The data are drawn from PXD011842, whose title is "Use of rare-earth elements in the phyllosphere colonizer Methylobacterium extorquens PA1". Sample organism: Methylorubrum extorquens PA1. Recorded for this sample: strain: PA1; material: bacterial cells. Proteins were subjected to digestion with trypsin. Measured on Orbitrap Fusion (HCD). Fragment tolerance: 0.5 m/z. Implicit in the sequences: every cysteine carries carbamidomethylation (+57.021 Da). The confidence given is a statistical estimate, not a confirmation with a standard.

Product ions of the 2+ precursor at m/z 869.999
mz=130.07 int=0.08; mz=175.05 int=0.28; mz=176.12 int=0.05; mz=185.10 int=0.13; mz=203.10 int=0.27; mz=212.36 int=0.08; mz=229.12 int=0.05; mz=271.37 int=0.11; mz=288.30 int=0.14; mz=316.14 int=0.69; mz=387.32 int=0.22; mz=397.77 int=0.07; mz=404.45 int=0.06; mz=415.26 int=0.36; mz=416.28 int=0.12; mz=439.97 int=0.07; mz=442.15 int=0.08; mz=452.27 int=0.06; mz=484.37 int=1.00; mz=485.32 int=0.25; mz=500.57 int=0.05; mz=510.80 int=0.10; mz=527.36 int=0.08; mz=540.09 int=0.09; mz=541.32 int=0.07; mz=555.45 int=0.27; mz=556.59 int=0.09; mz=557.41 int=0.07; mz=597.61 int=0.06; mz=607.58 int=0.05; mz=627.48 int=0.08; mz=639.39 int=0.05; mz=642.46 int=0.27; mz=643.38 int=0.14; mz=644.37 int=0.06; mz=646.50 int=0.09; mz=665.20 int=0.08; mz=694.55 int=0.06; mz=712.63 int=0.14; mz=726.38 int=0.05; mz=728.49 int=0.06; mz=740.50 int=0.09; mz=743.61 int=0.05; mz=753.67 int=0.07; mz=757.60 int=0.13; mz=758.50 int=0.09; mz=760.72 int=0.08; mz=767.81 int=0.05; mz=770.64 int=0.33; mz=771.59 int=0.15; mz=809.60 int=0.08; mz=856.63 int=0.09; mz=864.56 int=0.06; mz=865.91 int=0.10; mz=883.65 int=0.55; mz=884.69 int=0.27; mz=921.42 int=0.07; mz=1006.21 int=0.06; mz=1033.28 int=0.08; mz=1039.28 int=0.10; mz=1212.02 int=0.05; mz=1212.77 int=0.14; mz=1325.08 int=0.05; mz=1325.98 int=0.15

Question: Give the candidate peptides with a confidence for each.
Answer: MAIVLDNVIQSAPVIR (confident, 99%)

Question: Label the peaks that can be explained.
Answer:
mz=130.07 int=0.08 unassigned; mz=175.05 int=0.28 a(2)+ or y(1)+; mz=176.12 int=0.05 unassigned; mz=185.10 int=0.13 b(2)-H2O+; mz=203.10 int=0.27 b(2)+; mz=212.36 int=0.08 unassigned; mz=229.12 int=0.05 unassigned; mz=271.37 int=0.11 unassigned; mz=288.30 int=0.14 y(2)+; mz=316.14 int=0.69 b(3)+; mz=387.32 int=0.22 y(3)+; mz=397.77 int=0.07 unassigned; mz=404.45 int=0.06 unassigned; mz=415.26 int=0.36 b(4)+; mz=416.28 int=0.12 b(4)+ 13C; mz=439.97 int=0.07 unassigned; mz=442.15 int=0.08 unassigned; mz=452.27 int=0.06 unassigned; mz=484.37 int=1.00 y(4)+; mz=485.32 int=0.25 y(4)+ 13C; mz=500.57 int=0.05 unassigned; mz=510.80 int=0.10 unassigned; mz=527.36 int=0.08 unassigned; mz=540.09 int=0.09 y(10)-H2O++; mz=541.32 int=0.07 unassigned; mz=555.45 int=0.27 y(5)+; mz=556.59 int=0.09 y(5)+ 13C; mz=557.41 int=0.07 unassigned; mz=597.61 int=0.06 unassigned; mz=607.58 int=0.05 unassigned; mz=627.48 int=0.08 unassigned; mz=639.39 int=0.05 unassigned; mz=642.46 int=0.27 y(6)+; mz=643.38 int=0.14 b(6)+; mz=644.37 int=0.06 b(6)+ 13C; mz=646.50 int=0.09 unassigned; mz=665.20 int=0.08 unassigned; mz=694.55 int=0.06 unassigned; mz=712.63 int=0.14 y(13)++; mz=726.38 int=0.05 unassigned; mz=728.49 int=0.06 unassigned; mz=740.50 int=0.09 b(7)-NH3+; mz=743.61 int=0.05 unassigned; mz=753.67 int=0.07 unassigned; mz=757.60 int=0.13 b(7)+; mz=758.50 int=0.09 unassigned; mz=760.72 int=0.08 unassigned; mz=767.81 int=0.05 unassigned; mz=770.64 int=0.33 y(7)+; mz=771.59 int=0.15 y(7)+ 13C; mz=809.60 int=0.08 unassigned; mz=856.63 int=0.09 b(8)+; mz=864.56 int=0.06 unassigned; mz=865.91 int=0.10 unassigned; mz=883.65 int=0.55 y(8)+; mz=884.69 int=0.27 y(8)+ 13C; mz=921.42 int=0.07 unassigned; mz=1006.21 int=0.06 unassigned; mz=1033.28 int=0.08 unassigned; mz=1039.28 int=0.10 unassigned; mz=1212.02 int=0.05 unassigned; mz=1212.77 int=0.14 unassigned; mz=1325.08 int=0.05 unassigned; mz=1325.98 int=0.15 unassigned